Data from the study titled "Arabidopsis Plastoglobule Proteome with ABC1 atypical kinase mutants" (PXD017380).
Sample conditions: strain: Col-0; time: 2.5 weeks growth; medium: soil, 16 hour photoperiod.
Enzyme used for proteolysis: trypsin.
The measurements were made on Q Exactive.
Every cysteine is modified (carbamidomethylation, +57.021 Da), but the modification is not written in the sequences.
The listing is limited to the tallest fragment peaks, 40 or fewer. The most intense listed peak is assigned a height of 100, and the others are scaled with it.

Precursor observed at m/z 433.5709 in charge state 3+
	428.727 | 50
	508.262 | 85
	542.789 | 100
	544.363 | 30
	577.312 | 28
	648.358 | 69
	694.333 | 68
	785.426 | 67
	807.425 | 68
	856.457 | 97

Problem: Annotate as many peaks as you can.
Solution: 577.312 is y4, 648.358 is y5 +A, 785.426 is y6 +H, 856.457 is y7 +A, 428.727 is y7 2+, 542.789 is y9 2+ +DI

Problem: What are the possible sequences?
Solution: TIDIAHAWIMK (99%)

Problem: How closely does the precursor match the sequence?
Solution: The error is +4.3 ppm relative to the theoretical m/z of 433.5690.

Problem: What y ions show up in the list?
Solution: y4, y5, y6, y7 and y9.